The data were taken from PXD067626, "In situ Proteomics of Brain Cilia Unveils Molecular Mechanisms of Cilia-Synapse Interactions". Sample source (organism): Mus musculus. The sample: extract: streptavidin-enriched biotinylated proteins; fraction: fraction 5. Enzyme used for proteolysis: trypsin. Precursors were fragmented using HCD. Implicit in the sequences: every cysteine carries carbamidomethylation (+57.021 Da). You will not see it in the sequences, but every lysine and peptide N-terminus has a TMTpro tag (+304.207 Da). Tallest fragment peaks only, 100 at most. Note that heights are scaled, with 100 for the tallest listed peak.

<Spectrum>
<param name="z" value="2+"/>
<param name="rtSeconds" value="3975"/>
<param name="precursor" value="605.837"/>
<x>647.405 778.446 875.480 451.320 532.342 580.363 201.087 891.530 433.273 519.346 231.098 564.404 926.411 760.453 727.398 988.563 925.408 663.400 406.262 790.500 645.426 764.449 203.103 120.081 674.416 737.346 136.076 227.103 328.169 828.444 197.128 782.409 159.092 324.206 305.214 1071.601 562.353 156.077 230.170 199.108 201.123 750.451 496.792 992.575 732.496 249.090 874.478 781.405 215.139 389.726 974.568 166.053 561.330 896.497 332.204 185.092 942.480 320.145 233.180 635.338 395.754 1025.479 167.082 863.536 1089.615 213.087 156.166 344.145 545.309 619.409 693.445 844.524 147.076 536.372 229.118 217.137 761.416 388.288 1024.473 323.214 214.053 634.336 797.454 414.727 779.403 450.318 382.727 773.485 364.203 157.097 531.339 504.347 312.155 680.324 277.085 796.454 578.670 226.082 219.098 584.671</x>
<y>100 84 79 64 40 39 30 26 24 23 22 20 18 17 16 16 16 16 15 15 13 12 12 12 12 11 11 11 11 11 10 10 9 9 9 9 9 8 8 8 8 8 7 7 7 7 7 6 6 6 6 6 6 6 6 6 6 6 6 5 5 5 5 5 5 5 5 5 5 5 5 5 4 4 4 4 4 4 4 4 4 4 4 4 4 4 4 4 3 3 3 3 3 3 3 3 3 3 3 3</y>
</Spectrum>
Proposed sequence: TIQMLTEA (prob. 0.99)
Modifications: only the fixed ones
Chemical formula: C46[13C]7H92N10[15N]2O17S
Calculated mass: 1209.6600 Da
Intensity explained: 28%
Protein: Ryanodine receptor 2 (Ryr2, E9Q401)
Location: 1792-1799
Species: Mus musculus
Precursor neutral mass: 1209.659 Da
Specificity: one end was not made by the enzyme
Labelled peaks: y2 at 219.098, y3 at 320.145, b1 at 406.262, b2 at 519.346, b3 at 647.405, b4 at 778.446, b5 at 891.530, b6 at 992.575, y2-H2O at 201.087, b4-NH3 at 761.416, b6-H2O at 974.568, a3 at 619.409, a4 at 750.451, a5 at 863.536, tag ion at 305.214